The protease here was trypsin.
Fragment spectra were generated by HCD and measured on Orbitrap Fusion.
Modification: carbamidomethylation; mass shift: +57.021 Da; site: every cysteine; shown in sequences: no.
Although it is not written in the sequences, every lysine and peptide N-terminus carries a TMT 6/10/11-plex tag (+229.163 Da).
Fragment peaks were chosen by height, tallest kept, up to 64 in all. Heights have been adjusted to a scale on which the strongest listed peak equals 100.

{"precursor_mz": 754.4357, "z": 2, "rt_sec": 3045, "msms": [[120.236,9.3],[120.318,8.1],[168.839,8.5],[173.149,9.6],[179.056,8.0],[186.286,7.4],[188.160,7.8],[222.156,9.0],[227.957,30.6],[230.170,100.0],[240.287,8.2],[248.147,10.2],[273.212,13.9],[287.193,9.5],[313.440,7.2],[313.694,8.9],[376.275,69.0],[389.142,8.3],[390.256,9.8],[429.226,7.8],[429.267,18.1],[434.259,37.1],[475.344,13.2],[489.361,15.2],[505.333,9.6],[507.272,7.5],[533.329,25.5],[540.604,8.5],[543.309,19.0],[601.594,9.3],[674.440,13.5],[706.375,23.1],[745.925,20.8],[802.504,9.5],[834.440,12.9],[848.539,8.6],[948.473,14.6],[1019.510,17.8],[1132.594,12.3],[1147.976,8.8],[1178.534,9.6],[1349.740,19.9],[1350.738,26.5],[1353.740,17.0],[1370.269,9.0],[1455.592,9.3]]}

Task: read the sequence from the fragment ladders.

Precursor m/z 754.4357 at 2+ works out to 1506.857 Da neutral mass.

y ladder (C-terminus first), start = water + proton (19.018):
y1 376.275: +357.257 = K(+229.16)
y2 489.361: +113.086 = L/I
y4 674.440: +185.079 = tentatively A + N, or G + Q, order unknown
y5 802.504: +128.064 = Q
Between the last y ion and the whole peptide (MH+): 705.36 = a gap, left open

b series (read from the N-terminus; start 1.007, a proton):
b2 429.267: +428.260 = tentatively A + Q, after taking off the terminal +229.16, order unknown
b3 543.309: +114.042 = N
b4 706.375: +163.066 = Y
b5 834.440: +128.065 = Q
b6 948.473: +114.033 = N
b7 1019.510: +71.037 = A
b8 1132.594: +113.084 = L/I
Whole peptide (MH+, less water) minus the last b ion: 357.26 = K(+229.16)

Together the steps give (428.260 Da)NYQNALK, with each open stretch written as its mass. Leu and Ile weigh the same, so both are written L.

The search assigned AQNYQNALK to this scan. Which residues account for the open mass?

[TMT6plex]-AQ accounts for the 428.260 gap (calc. 428.259).
The whole peptide comes to 1506.856 Da, against 1506.857 measured.

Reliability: 0.99
What each peak is:
230.17  intact tag
376.28  y1
706.38  b4
745.93  prec-NH3²⁺
543.31  b3
429.27  b2
1019.51  b7
489.36  y2
948.47  b6
273.21  a1
674.44  y4
834.44  b5
1132.59  b8
802.50  y5